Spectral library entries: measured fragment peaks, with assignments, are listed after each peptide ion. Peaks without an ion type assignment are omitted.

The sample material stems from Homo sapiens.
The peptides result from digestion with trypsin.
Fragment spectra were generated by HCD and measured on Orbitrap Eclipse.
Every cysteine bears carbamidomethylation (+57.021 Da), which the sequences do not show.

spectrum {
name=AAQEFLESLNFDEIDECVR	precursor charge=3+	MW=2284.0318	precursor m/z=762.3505
* 120.081 : 430 "Imm-F"
* 143.082 : 82 "b2"
* 173.129 : 62 "int. SL-CO"
* 175.120 : 181 "y1"
* 201.125 : 74 "int. SL"
* 233.166 : 113 "int. FL-CO"
* 243.134 : 84 "int. LE"
* 258.110 : 73 "int. QE"
* 261.163 : 78 "int. FL"
* 271.143 : 104 "b3"
* 274.187 : 71 "y2"
* 377.146 : 83 "int. NFD"
* 400.185 : 91 "b4"
* 434.223 : 188 "y3"
* 547.252 : 117 "b5"
* 563.265 : 447 "y4"
* 660.343 : 89 "b6"
* 678.296 : 999 "y5"
* 791.378 : 519 "y6"
* 876.432 : 83 "b8"
* 877.429 : 93 "b8 M+1"
* 920.425 : 421 "y7"
* 1035.453 : 608 "y8"
* 1182.531 : 330 "y9"
* 1296.551 : 150 "y10"
}
Match confidence: high

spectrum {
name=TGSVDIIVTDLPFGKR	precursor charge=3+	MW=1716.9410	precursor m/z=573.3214
* 120.080 : 186 "Imm-F"
* 131.081 : 178 "a2"
* 159.075 : 374 "b2"
* 159.112 : 137 "int. SV-CO"
* 175.118 : 188 "y1"
* 185.164 : 88 "int. IV-CO"
* 187.107 : 66 "int. SV"
* 199.180 : 91 "int. II-CO"
* 201.122 : 210 "int. VT"
* 213.159 : 80 "int. IV"
* 227.175 : 78 "int. II"
* 228.097 : 204 "b3-H2O"
* 229.117 : 233 "int. DI"
* 246.108 : 223 "b3"
* 302.134 : 181 "int. SVD"
* 302.681 : 231 "y5(2+)"
* 327.167 : 70 "b4-H2O"
* 328.185 : 91 "int. VDI"
* 342.202 : 206 "int. DII"
* 359.154 : 69 "int. GSVD"
* 359.224 : 88 "y6(2+)"
* 360.235 : 80 "y3"
* 415.216 : 109 "int. SVDI"
* 429.235 : 71 "int. IVTD"
* 441.270 : 98 "int. VDII"
* 442.192 : 111 "b5-H2O"
* 460.201 : 73 "b5"
* 467.262 : 142 "y8(2+)"
* 507.304 : 138 "y4"
* 516.795 : 187 "y9(2+)"
* 555.279 : 149 "b6-H2O"
* 604.356 : 999 "y5"
* 629.880 : 94 "y11(2+)"
* 668.357 : 128 "b7-H2O"
* 686.372 : 89 "b7"
* 687.391 : 308 "y12(2+)"
* 717.440 : 419 "y6"
* 736.931 : 68 "y13(2+)"
* 737.429 : 81 "y13(2+) M+1"
* 780.436 : 66 "y14(2+)"
* 808.947 : 81 "y15(2+)"
* 814.450 : 75 "y7-H2O"
* 832.465 : 352 "y7"
* 933.513 : 949 "y8"
* 1032.582 : 774 "y9"
* 1145.666 : 283 "y10"
}
Match confidence: high

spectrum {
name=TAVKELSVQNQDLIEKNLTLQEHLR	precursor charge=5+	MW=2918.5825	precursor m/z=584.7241
* 145.097 : 717 "a2"
* 173.092 : 535 "b2"
* 175.118 : 346 "y1"
* 201.124 : 166 "int. LS"
* 243.108 : 259 "int. QN"
* 288.202 : 230 "y2"
* 425.263 : 313 "y3"
* 440.232 : 356 "y7-NH3(2+)"
* 529.302 : 205 "b5"
* 554.304 : 444 "y4"
* 574.651 : 213 "y14(3+)"
* 626.362 : 295 "y10(2+)"
* 642.387 : 251 "b6"
* 655.352 : 184 "y16(3+)"
* 655.686 : 399 "y16(3+) M+1"
* 682.369 : 999 "y5"
* 690.886 : 478 "y11(2+)"
* 698.036 : 184 "y17(3+)"
* 711.403 : 592 "b7-H2O"
* 729.417 : 985 "b7"
* 738.914 : 213 "y12-NH3(2+)"
* 747.432 : 502 "y12(2+)"
* 777.447 : 206 "y6-H2O"
* 795.450 : 700 "y6"
* 803.966 : 399 "y13(2+)"
* 810.464 : 295 "b8-H2O"
* 828.481 : 305 "b8"
* 861.480 : 487 "y14(2+)"
* 861.983 : 677 "y14(2+) M+1"
* 896.500 : 705 "y7"
* 982.536 : 263 "y16(2+)"
* 1009.585 : 186 "y8"
* 1038.051 : 189 "y17-NH3(2+)"
* 1123.623 : 302 "y9"
}
Match confidence: high

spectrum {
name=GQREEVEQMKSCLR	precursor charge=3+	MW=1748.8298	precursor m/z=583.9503
* 175.117 : 76 "y1"
* 260.141 : 92 "int. MK"
* 323.674 : 111 "y5-NH3(2+)"
* 332.185 : 149 "y5(2+)"
* 350.170 : 85 "b6(2+)"
* 414.696 : 204 "b7(2+)"
* 448.231 : 80 "y3"
* 452.728 : 155 "y7-H2O(2+)"
* 453.221 : 346 "b4-H2O"
* 461.736 : 114 "y7(2+)"
* 470.208 : 88 "b8-NH3(2+)"
* 517.246 : 111 "y4-H2O"
* 526.256 : 98 "y8(2+)"
* 535.266 : 999 "y4"
* 575.785 : 74 "y9(2+)"
* 577.951 : 250 "p-H2O(3+)"
* 578.277 : 241 "p-NH3(3+)"
* 600.274 : 391 "b5"
* 663.359 : 674 "y5"
* 699.339 : 370 "b6"
* 794.397 : 523 "y6"
* 828.384 : 694 "b7"
* 905.432 : 124 "y7-NH3"
* 922.464 : 224 "y7"
* 928.450 : 124 "a8"
* 956.437 : 414 "b8"
* 1059.480 : 140 "a9"
* 1087.474 : 280 "b9"
}
Match confidence: high

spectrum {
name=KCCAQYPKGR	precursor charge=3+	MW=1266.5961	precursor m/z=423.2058
* 133.042 : 81 "Imm-C(cam)"
* 136.075 : 358 "Imm-Y"
* 175.118 : 214 "y1"
* 229.147 : 208 "y4(2+)"
* 232.140 : 137 "y2"
* 321.068 : 101 "int. CC"
* 360.130 : 60 "int. CAQ"
* 360.235 : 146 "y3"
* 392.104 : 106 "int. CCA"
* 417.529 : 98 "p-NH3(3+)"
* 440.261 : 61 "y4-NH3"
* 457.287 : 999 "y4"
* 490.241 : 78 "y8(2+)"
* 503.171 : 60 "b4-NH3"
* 520.193 : 111 "b4"
* 570.257 : 164 "y9(2+)"
* 620.350 : 278 "y5"
* 631.232 : 99 "b5-NH3"
* 648.260 : 82 "b5"
* 731.377 : 83 "y6-NH3"
* 748.408 : 145 "y6"
* 819.447 : 202 "y7"
}
Match confidence: high